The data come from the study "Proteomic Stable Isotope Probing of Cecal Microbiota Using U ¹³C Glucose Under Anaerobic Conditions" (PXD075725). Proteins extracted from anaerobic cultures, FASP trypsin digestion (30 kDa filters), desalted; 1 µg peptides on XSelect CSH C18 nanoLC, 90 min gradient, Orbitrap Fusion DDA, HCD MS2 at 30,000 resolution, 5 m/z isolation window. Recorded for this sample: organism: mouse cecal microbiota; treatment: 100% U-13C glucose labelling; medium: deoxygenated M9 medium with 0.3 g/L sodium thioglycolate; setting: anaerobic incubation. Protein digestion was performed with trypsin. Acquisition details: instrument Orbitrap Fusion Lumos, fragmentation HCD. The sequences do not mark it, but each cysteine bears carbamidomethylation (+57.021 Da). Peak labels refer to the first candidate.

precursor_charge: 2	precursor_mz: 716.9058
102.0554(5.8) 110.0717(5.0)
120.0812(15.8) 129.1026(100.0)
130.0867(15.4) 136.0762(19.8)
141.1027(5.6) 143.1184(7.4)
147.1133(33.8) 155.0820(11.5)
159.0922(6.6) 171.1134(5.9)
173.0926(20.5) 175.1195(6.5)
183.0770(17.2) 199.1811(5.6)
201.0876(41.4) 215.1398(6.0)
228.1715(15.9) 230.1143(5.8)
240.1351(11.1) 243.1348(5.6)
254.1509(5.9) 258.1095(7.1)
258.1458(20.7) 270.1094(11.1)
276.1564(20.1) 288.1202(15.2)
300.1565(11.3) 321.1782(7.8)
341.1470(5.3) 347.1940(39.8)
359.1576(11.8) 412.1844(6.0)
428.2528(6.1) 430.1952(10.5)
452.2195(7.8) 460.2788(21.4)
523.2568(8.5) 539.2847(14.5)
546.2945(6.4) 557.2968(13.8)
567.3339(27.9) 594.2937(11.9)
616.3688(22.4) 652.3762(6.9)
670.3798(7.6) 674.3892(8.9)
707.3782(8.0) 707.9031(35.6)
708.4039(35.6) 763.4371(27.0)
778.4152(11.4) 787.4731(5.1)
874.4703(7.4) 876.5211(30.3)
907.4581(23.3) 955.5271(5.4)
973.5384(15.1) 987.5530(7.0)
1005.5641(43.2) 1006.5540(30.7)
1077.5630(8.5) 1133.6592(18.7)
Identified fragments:
y1-H2O 129.1026
y9 1005.5641
b2 201.0876
y3 347.1940
p-H2O++ isotope 708.4039
p-H2O++ 707.9031
y1 147.1133
y8 876.5211
y10++ 567.3339
y7 763.4371
y6 616.3688
y4 460.2788
y2-H2O 258.1458
a2 173.0926
y2 276.1564
y10 1133.6592
b2-H2O 183.0770
int VK 228.1715
imm F 120.0812
y1-NH3 130.0867
b9 973.5384
b5-H2O 539.2847
b5 557.2968
b3 300.1565
b6 670.3798
b8 874.4703
int AV-CO 143.1184
y9-H2O 987.5530
b4 428.2528
int EL-CO 215.1398
int AV 171.1134
a1 102.0554
int EL 243.1348
b9-H2O 955.5271
Best candidate: EAVKELFGVIAEK
Probability correct: 99%
Modifications: none
Chemical formula: C66H109N15O20
Mass error: -0.2 ppm
Share of listed intensity explained: 71%
Bond coverage: 11 of 12
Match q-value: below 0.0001
Measured neutral mass: 1431.797 Da
Stretches of unproven order: E1-A2